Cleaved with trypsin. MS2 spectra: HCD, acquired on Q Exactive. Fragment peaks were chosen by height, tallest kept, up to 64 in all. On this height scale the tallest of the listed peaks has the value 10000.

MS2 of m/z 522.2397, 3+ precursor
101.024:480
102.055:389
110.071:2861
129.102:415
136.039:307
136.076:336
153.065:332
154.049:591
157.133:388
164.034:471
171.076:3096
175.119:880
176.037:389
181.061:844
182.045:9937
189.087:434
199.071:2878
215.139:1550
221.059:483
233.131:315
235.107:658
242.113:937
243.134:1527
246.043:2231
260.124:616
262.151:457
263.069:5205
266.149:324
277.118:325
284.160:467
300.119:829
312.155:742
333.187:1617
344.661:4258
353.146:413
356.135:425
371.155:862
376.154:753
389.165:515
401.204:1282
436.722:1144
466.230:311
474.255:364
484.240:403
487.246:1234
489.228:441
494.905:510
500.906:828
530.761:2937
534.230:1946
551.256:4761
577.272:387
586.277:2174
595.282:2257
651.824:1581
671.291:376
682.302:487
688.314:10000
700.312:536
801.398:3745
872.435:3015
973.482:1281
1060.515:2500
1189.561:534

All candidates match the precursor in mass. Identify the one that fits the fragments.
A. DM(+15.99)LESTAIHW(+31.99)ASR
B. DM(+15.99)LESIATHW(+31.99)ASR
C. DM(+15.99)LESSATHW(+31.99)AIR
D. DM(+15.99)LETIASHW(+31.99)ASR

The answer is A, DM(+15.99)LESTAIHW(+31.99)ASR. b and y ions with a match: 19 for A, 15 for B, 10 for C and 13 for D.

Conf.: very likely
Annotation:
102.06 immonium E
110.07 immonium H
171.08 internal-ST-H2O
175.12 y1
189.09 internal-ST
199.07 b2-CH4SO
215.14 internal-LE-CO
242.11 internal-STA-H2O
243.13 internal-LE
260.12 internal-STA
262.15 y2
263.07 b2
312.16 b3-CH4SO
333.19 y3
344.66 y5++
356.14 internal-HW(+31.99)
376.15 b3
389.17 internal-ESTA
401.20 y6++
436.72 y7++
487.25 y8++
500.91 prec-CH4SO+++
530.76 y9++
534.23 y4-NH3
551.26 y4
586.28 y10-H2O++
595.28 y10++
651.82 y11++
671.29 y5-NH3
688.31 y5
700.31 b7-CH4SO
801.40 y6
872.44 y7
973.48 y8
1060.52 y9
1189.56 y10